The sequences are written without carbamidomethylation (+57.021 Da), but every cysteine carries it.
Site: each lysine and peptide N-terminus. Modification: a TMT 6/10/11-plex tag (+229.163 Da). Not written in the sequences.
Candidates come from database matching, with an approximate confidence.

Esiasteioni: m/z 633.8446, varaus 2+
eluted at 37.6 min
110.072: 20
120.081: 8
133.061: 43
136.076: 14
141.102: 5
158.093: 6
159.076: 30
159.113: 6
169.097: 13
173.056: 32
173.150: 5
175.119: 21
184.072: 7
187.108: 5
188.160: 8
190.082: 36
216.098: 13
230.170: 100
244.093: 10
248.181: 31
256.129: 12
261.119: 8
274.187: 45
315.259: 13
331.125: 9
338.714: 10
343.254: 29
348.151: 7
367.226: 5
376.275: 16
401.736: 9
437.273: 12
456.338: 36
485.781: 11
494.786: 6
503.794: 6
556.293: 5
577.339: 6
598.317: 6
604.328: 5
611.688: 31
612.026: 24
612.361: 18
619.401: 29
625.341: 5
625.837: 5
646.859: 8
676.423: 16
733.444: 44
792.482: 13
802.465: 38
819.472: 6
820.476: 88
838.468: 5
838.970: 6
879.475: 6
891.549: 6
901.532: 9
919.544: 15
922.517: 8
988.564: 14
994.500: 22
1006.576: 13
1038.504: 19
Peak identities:
133.061 y1+
190.082 y2+
261.119 y3+
348.151 y4+
343.254 b1+
456.338 b2+
619.401 b3+
676.423 b4+
733.444 b5+
820.476 b6+
919.544 b7+
1006.576 b8+
173.056 y2-NH3+
244.093 y3-NH3+
331.125 y4-NH3+
802.465 b6-H2O+
901.532 b7-H2O+
988.564 b8-H2O+
315.259 a1+
792.482 a6+
891.549 a7+
625.341 parent-NH3++
159.076 int. SA
159.113 int. SV-CO
169.097 int. SV-H2O
187.108 int. SV
216.098 int. SAG
136.076 immonium Y
230.170 cleaved tag
625.837 parent-NH3++ isotope
Peptide: IIYGGSVSAGN
Probability: 0.99
Modifications: only the fixed ones
Chemical formula: C53[13C]4H92N13[15N]O18
Monoisotopic mass: 1265.6819 Da
Bonds covered: 10 of 10
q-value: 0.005
Protein: Triosephosphate isomerase (E2IQA7)
Residues: 206-216
Measured neutral mass: 1265.675 Da
Peptide ends: one end was not made by the enzyme
Stretches of unproven order: none

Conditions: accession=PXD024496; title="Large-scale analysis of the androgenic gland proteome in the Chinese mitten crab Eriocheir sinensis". The sample was prepared from Eriocheir sinensis. The sample: material: androgenic gland. Proteolytic enzyme: trypsin. MS2 spectra: HCD, acquired on Q Exactive HF.